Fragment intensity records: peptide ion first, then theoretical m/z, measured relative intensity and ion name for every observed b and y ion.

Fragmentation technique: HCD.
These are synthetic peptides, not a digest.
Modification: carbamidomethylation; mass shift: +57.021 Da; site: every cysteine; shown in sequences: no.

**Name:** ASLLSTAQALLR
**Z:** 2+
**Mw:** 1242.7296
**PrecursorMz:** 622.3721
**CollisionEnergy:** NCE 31
n m/z Height Annotation
1 1085.6677 2.0 y10
2 972.5837 31.4 y9
3 859.4996 100.0 y8
4 772.4676 34.3 y7
5 671.4199 20.0 y6
6 600.3828 13.5 y5
7 543.3375 1.9 y10++
8 472.3242 4.0 y4
9 430.2534 1.8 y8++
10 401.2871 3.8 y3
11 385.2445 5.3 b4
12 288.2030 7.2 y2
13 272.1605 21.4 b3
14 175.1190 7.9 y1
15 159.0764 3.5 b2
END

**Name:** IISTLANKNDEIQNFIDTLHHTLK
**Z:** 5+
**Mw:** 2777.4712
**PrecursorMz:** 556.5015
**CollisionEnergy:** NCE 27
n m/z Height Annotation
1 1312.7107 3.3 b12
2 1224.6736 2.3 y10
3 1199.6266 18.9 b11
4 1182.6189 3.2 y20++
5 1077.6051 10.3 y9
6 1070.5841 4.8 b10
7 969.4894 4.2 y16++
8 964.5211 24.2 y8
9 851.4440 4.4 b15++
10 851.4417 4.4 y22+++
11 849.4941 8.5 y7
12 822.4310 4.7 y21+++
13 790.4332 4.9 y13++
14 788.7484 13.5 y20+++
15 777.9097 4.9 b14++
16 751.0537 10.8 y19+++
17 748.4464 6.7 y6
18 733.8912 24.9 y12++
19 727.3747 7.0 y18+++
20 720.8883 5.2 b13++
21 713.4192 2.6 b7
22 689.3604 2.1 y17+++
23 669.8619 100.0 y11++
24 656.8590 2.1 b12++
25 635.3624 17.9 y5
26 612.8404 34.0 y10++
27 600.3170 26.6 b11++
28 539.3062 77.8 y9++
29 535.7957 13.8 b10++
30 528.3392 12.3 b5
31 527.2912 4.3 y13+++
32 498.3035 13.8 y4
33 489.5965 5.0 y12+++
34 482.7642 41.2 y8++
35 425.2507 12.3 y7++
36 415.2551 8.9 b4
37 361.2445 5.7 y3
38 318.1848 3.3 y5++
39 314.2074 4.1 b3
40 260.1969 5.7 y2
41 227.1754 41.7 b2
42 147.1128 9.1 y1
END

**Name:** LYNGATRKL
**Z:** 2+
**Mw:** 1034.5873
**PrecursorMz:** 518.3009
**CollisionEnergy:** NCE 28
n m/z Height Annotation
1 922.5105 15.6 y8
2 776.4050 1.9 b7
3 759.4471 100.0 y7
4 645.4042 35.9 y6
5 620.3038 1.8 b6
6 588.3828 7.2 y5
7 517.3456 9.5 y4
8 461.7589 58.5 y8++
9 416.2980 2.1 y3
10 391.1976 6.0 b3
11 380.2272 32.1 y7++
12 323.2057 1.9 y6++
13 277.1547 24.5 b2
14 260.1969 2.2 y2
15 132.1019 5.7 y1
END